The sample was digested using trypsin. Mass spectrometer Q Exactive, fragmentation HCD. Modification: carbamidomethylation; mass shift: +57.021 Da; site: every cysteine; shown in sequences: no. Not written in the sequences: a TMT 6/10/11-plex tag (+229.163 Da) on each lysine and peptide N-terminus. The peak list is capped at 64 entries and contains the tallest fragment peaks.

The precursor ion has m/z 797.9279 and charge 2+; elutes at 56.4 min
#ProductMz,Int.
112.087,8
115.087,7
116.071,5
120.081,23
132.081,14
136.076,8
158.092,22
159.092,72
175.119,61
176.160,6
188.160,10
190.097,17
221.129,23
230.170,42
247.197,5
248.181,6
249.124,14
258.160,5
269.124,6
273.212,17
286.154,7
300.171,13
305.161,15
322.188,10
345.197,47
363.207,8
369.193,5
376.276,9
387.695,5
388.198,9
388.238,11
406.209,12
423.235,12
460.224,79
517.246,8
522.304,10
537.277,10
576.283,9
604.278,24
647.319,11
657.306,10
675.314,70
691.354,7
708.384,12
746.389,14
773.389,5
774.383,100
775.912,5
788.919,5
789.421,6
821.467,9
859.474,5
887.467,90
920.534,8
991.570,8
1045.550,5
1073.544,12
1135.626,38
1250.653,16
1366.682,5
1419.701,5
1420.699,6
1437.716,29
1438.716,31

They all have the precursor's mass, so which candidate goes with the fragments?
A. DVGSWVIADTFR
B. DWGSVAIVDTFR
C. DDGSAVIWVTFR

Final answer: C, DDGSAVIWVTFR.

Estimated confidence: 0.99
Identified fragments: {"b6": 774.383, "b7": 887.467, "b2": 460.224, "imm(W)": 159.092, "b5": 675.314, "y1": 175.119, "b1": 345.197, "intact tag": 230.170, "y10": 1135.626, "b4": 604.278, "int(TF-CO)": 221.129, "imm(F)": 120.081, "y1-NH3": 158.092, "y11": 1250.653, "y2-NH3": 305.161, "a6": 746.389, "int(TF)": 249.124, "int(IW)": 300.171, "y3-NH3": 406.209, "b8": 1073.544, "y5": 708.384, "y3": 423.235, "a5": 647.319, "y2": 322.188, "y4": 522.304, "b5-H2O": 657.306, "y6": 821.467, "a4": 576.283, "imm(R-NH3)": 112.087, "y8": 991.570, "b3": 517.246, "y7": 920.534, "y5-NH3": 691.354, "int(WV)": 286.154, "precursor-H2O++ iso1": 789.421, "int(WV-CO)": 258.160, "a8": 1045.550, "precursor-H2O++": 788.919, "a7": 859.474}